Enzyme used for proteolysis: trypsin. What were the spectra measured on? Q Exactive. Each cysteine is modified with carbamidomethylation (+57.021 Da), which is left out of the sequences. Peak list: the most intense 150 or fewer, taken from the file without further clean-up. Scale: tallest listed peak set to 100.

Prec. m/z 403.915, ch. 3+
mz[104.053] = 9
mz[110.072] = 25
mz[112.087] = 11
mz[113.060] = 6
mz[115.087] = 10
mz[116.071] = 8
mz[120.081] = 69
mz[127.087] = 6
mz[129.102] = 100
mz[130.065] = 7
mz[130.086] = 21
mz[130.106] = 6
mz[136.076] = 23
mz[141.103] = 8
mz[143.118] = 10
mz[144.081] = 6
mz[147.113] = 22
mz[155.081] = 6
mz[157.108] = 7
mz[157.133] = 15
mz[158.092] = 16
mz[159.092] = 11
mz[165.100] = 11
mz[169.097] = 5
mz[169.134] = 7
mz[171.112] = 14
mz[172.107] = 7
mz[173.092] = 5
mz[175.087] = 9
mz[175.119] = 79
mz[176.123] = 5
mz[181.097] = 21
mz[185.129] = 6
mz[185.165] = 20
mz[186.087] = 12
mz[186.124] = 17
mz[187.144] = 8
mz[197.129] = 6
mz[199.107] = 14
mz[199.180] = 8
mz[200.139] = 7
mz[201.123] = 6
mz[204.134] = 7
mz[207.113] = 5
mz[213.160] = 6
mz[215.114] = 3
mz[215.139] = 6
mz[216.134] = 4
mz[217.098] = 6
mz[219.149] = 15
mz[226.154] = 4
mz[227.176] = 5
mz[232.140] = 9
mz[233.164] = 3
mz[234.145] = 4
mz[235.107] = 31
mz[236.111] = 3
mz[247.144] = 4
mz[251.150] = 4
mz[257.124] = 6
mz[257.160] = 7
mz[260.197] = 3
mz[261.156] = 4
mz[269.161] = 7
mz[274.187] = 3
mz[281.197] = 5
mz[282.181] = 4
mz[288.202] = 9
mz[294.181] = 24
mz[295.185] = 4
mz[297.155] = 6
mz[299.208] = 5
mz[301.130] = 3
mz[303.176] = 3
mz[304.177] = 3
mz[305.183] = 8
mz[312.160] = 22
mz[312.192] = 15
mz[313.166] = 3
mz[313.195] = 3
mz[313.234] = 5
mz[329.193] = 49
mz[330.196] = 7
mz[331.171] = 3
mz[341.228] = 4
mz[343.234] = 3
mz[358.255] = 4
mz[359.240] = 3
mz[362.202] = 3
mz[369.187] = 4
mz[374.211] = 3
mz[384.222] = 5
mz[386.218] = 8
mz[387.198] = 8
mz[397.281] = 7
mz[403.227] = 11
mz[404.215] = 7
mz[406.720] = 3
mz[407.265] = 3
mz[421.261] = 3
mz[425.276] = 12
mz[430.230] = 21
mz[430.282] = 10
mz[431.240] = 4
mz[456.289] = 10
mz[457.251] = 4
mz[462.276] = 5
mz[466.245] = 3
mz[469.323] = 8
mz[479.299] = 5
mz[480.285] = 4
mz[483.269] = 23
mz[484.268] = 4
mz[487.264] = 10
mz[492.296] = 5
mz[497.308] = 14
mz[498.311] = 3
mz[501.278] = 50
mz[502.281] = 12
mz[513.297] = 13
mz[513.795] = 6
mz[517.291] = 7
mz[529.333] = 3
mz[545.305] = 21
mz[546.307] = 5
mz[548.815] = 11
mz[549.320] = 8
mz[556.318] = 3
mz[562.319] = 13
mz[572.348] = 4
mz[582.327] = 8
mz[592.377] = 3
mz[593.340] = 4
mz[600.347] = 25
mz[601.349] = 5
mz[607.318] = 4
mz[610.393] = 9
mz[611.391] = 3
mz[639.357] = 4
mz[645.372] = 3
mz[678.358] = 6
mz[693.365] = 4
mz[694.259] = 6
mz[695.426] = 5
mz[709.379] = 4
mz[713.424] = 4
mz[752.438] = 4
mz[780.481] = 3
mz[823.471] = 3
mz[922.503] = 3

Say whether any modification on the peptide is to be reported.
None to report.

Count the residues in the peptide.
12 residues long.

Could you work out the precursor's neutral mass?
It comes to 1208.723 Da, via (m/z − 1.00728) × 3.

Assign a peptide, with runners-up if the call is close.
GKPTILVATPGR
Posterior probability: 99%
Also possible: nothing close

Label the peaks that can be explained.
112.087 immonium R-NH3, 157.108 y(1)-H2O, 158.092 y(1)-NH3, 165.100 y(3) 2+, 169.097 b(2)-NH3, 175.119 y(1), 176.123 y(1) isotope, 186.124 b(2), 207.113 y(4)-NH3 2+, 215.114 y(2)-NH3, 232.140 y(2), 294.181 PTI-H2O internal, 295.185 PTI-H2O internal isotope, 312.192 PTI internal, 313.195 PTI internal isotope, 329.193 y(3), 330.196 y(3) isotope, 384.222 b(4), 397.281 ILVA internal, 425.276 PTIL internal, 479.299 b(5)-H2O, 480.285 b(5)-NH3, 483.269 y(5)-H2O, 484.268 y(5)-H2O isotope, 497.308 b(5), 498.311 b(5) isotope, 501.278 y(5), 502.281 y(5) isotope, 592.377 b(6)-H2O, 600.347 y(6), 601.349 y(6) isotope, 610.393 b(6), 611.391 b(6) isotope, 695.426 y(7)-H2O, 713.424 y(7)

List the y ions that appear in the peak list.
y1, y2, y3, y5, y6 and y7.

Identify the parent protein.
ATP-dependent RNA helicase (NCU01104, Q7S806), residues 224 to 235.